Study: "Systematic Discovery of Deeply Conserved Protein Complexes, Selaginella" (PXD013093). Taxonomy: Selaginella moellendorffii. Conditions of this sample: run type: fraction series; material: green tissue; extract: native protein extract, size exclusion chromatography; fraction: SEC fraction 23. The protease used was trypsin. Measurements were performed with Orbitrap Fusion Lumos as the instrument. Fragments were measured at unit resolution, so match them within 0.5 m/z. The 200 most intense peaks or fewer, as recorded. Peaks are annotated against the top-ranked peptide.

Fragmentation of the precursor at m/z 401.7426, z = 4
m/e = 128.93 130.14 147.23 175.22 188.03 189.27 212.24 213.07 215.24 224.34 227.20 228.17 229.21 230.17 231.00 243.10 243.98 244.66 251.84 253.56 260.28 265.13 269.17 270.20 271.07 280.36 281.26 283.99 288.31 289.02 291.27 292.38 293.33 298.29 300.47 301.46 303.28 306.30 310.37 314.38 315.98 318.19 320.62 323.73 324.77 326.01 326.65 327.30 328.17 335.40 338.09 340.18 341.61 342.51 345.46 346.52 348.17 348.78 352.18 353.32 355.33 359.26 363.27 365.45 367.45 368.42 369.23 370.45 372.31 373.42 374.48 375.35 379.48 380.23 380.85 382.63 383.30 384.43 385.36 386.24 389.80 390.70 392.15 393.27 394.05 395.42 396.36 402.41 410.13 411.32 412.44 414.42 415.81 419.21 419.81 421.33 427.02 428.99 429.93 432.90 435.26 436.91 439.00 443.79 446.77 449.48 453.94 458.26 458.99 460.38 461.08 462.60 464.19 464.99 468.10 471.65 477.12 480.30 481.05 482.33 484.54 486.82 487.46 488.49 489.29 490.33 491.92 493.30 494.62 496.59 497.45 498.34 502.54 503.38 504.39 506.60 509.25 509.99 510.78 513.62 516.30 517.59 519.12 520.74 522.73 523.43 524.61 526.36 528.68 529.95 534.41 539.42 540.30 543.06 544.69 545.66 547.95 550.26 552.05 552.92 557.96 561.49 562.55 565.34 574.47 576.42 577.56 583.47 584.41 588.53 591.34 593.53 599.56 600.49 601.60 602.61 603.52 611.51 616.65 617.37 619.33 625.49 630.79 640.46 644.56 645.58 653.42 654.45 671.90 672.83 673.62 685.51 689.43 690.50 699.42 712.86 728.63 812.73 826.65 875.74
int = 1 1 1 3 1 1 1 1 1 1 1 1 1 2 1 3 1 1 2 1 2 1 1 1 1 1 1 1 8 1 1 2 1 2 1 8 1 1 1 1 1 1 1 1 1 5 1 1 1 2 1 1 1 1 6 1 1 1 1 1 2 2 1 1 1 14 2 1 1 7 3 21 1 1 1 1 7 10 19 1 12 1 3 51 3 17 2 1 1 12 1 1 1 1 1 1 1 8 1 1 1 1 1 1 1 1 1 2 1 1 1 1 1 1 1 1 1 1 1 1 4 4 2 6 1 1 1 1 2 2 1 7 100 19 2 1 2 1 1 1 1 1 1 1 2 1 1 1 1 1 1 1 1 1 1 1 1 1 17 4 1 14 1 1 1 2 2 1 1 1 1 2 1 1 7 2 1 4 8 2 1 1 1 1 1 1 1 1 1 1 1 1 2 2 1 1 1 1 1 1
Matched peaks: 502.54 (y4+ or b4+), 552.05 (y9++ or b9++), 368.42 (y9+++ or b9+++), 428.99 (b7++), 616.65 (b10++), 301.46 (y5++), 373.42 (y3+), 601.60 (y5+), 374.48 (y3+ isotope), 292.38 (b2+), 602.61 (y5+ isotope), 260.28 (y2+)
Candidate: KYPLKEPFVELLK
Confidence: 0.98
Modifications: none
Molecular formula: C79H126N16O19
Calculated monoisotopic mass: 1602.9385 Da
Precursor mass error: +1.7 ppm
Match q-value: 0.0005
Order taken from the database: K1-Y2, P3-P7, V9-E10, L12-K13